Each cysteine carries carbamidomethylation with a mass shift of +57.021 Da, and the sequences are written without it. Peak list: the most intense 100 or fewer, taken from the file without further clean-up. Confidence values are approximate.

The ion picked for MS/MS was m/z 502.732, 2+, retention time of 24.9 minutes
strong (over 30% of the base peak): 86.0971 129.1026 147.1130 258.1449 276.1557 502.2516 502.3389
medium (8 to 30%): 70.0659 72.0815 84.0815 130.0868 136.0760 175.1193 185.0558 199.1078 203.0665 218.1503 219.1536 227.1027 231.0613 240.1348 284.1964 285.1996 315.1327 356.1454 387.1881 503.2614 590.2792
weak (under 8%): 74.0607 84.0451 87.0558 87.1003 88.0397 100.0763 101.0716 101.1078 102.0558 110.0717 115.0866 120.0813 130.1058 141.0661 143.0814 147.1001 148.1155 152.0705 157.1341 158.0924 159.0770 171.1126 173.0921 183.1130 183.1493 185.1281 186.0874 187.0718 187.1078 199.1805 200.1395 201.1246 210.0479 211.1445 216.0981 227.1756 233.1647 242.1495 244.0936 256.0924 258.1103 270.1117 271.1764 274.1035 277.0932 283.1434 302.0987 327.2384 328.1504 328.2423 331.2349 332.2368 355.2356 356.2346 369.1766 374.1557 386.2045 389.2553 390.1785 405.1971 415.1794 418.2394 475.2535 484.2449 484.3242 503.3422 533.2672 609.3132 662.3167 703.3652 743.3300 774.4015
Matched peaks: y1 147.1130; y2 276.1557; y4 475.2535; y5 590.2792; y6 703.3652; y7 774.4015; b2 231.0613; b3 302.0987; b4 415.1794; y1-H2O 129.1026; y1-NH3 130.0868; y2-H2O 258.1449; y3-H2O 386.2045; y3-NH3 387.1881; a1 88.0397; a2 203.0665; a3 274.1035; internal-DAQ 315.1327; E-H2O immonium 84.0451; K-NH3 immonium 84.0815; L/I immonium 86.0971; Q immonium 101.0716; K immonium 101.1078; E immonium 102.0558; L/I immonium M+1 87.1003; y1-H2O M+1 130.1058; y1 M+1 148.1155
Top hit: DDALDAQEK (0.99)
PTMs: none
Molecular formula: C40H65N11O19
Calculated monoisotopic mass: 1003.4458 Da
Matched intensity: 38%
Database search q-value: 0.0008
Observed mass: 1003.449 Da

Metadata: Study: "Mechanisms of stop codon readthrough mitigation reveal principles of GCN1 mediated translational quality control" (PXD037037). Species listed for the study: Caenorhabditis elegans and Homo sapiens. Cleaved with trypsin. Spectra were recorded on Q Exactive HF using HCD fragmentation.